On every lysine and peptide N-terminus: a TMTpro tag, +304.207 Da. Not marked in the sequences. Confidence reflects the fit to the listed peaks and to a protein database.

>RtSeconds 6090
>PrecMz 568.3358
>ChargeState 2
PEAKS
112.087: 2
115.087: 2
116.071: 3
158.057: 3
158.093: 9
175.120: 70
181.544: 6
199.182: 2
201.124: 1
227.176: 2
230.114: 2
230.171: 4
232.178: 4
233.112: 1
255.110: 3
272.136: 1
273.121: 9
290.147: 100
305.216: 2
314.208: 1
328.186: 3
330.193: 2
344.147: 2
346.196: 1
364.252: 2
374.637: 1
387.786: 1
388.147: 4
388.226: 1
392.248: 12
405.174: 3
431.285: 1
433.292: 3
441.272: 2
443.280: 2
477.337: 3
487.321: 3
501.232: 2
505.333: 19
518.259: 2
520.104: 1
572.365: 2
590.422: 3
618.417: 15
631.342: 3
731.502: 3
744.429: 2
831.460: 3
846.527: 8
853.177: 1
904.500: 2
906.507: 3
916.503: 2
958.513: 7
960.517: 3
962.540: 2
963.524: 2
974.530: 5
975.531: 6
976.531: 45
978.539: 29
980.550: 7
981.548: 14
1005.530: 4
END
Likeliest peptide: SLILDDR - 99%
Mods: only the fixed ones | Calculated monoisotopic mass: 1134.6569 Da | Mass error: +0.1 ppm | Explained intensity: 60% | Bond coverage: 6 of 6 | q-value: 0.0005 | Source protein: E3 ubiquitin-protein ligase TRIM9 (Trim9, Q8C7M3) | Residues: 134-140 | Residues whose order the peaks leave open: none
Matched peaks: 175.120 y1 | 290.147 y2 | 405.174 y3 | 518.259 y4 | 631.342 y5 | 744.429 y6 | 392.248 b1 | 505.333 b2 | 618.417 b3 | 731.502 b4 | 846.527 b5 | 158.093 y1-NH3 | 272.136 y2-H2O | 273.121 y2-NH3 | 388.147 y3-NH3 | 501.232 y4-NH3 | 487.321 b2-H2O | 364.252 a1 | 477.337 a2 | 590.422 a3 | 199.182 int(LI-CO) | 227.176 int(LI) | 344.147 int(LDD) | 112.087 imm R-NH3 | 305.216 intact tag

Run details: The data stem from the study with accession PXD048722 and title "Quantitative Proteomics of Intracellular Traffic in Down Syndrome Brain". The sample is from Mus musculus. Cortex synaptic (Triton-insoluble) fraction; urea/thiourea extraction, barocycler trypsin digestion, TMTpro 16plex labelling, high-pH reversed-phase fractionation with concatenation; nanoLC C18 on Orbitrap Eclipse with FAIMS (CV -45/-60/-75), HCD MS2. Recorded for this sample: strain: Ts65Dn x B6C3F1 offspring; material: cerebral cortex synaptic fraction; extract: Triton-insoluble synaptic fraction. Digestion was done with trypsin.